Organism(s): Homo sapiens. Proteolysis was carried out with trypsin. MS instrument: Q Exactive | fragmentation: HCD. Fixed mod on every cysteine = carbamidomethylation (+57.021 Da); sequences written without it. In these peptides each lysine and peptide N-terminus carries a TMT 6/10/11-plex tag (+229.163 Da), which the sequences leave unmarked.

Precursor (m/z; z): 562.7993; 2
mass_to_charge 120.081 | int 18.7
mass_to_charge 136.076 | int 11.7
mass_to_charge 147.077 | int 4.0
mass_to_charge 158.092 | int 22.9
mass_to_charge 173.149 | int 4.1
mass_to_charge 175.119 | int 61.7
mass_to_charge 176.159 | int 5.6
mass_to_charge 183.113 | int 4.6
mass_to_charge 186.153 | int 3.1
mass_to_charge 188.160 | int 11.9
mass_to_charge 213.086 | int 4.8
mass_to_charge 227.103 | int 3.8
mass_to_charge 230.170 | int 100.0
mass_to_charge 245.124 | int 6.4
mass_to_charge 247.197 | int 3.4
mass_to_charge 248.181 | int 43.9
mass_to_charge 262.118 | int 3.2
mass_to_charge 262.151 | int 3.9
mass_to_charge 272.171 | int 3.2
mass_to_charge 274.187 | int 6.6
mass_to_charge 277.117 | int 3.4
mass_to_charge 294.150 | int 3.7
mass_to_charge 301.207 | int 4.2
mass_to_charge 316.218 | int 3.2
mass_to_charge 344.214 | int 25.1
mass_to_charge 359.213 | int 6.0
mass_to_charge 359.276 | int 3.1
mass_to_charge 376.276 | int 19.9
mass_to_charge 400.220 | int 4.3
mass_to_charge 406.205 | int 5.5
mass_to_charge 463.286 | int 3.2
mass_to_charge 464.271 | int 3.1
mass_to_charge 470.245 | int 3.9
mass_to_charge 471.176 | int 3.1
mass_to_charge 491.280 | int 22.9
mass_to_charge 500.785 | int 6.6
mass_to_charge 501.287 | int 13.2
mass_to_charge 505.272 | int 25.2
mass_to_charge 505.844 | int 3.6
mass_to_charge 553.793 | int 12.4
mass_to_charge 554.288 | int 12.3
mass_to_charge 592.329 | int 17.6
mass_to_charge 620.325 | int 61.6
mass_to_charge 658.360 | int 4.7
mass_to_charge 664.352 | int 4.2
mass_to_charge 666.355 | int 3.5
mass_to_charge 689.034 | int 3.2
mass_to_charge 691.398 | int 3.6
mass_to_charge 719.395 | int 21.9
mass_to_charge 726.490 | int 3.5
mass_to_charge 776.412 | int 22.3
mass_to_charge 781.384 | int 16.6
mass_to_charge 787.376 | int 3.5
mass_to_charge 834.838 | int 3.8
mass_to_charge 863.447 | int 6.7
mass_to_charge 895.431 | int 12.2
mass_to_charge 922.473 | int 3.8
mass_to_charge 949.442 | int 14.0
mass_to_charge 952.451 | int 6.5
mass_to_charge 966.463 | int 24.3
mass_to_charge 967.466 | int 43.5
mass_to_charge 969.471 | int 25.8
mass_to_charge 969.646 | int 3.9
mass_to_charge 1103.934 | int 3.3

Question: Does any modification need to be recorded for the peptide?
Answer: No modification to report.

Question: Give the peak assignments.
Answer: 120.081 -> F immonium | 158.092 -> y1-NH3 | 175.119 -> y1 | 230.170 -> intact tag | 245.124 -> y2-NH3 | 262.151 -> y2 | 277.117 -> int. FE | 316.218 -> a1 | 344.214 -> b1 | 406.205 -> y4 | 463.286 -> a2 | 491.280 -> b2 | 505.272 -> y5 | 553.793 -> parent-H2O^2 | 554.288 -> parent-NH3^2 | 592.329 -> a3 | 620.325 -> b3 | 691.398 -> a4 | 719.395 -> b4 | 776.412 -> b5 | 781.384 -> y7 | 863.447 -> b6

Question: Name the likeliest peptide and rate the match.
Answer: NFEVGSSR
Probability correct: 99%
Other contenders: -